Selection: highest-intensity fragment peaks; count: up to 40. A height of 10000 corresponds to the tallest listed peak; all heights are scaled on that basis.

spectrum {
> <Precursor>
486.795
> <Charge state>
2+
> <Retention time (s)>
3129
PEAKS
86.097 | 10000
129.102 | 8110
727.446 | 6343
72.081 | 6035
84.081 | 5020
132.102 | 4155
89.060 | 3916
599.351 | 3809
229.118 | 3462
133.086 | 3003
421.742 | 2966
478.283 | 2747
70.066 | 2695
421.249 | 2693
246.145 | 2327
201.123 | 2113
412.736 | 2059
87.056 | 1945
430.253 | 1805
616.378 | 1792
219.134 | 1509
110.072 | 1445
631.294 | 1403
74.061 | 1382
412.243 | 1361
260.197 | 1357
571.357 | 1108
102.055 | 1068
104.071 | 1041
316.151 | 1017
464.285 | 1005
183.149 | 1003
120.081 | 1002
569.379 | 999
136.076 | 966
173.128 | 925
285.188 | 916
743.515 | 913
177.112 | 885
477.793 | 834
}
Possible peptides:
1) KEVNKKQV | highly likely
Modified residues: none
Molecular formula: C42H77N13O13
Calculated monoisotopic mass: 971.5764 Da
Cleavages seen: 3 of 7
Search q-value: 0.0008
Organism: Homo sapiens
Precursor neutral mass: 971.575 Da
Order taken from the database: K1-V3, N4-K5, Q7-V8
Annotation:
72.081  immonium V
84.081  immonium K-NH3
87.056  immonium N
102.055  immonium E
229.118  y2-NH3
246.145  y2
477.793  p-H2O 2+
478.283  p-NH3 2+
571.357  a5
599.351  b5
616.378  y5
727.446  b6

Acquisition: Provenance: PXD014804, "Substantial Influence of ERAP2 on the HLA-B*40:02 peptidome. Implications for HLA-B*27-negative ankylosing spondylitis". Sample species: Homo sapiens. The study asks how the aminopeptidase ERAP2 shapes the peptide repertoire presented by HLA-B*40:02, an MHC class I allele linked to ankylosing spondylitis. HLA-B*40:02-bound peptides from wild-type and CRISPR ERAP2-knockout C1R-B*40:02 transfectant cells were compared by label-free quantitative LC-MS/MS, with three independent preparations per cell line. Sample conditions: strain: HMy2.C1R transfected with HLA-B*40:02; material: B lymphoblastoid cells; extract: HLA class I-bound peptides (W6/32 immunoaffinity, acid elution). Digestion protocol: none (no protease). Peptides were fragmented with HCD and the spectra were recorded on Q Exactive.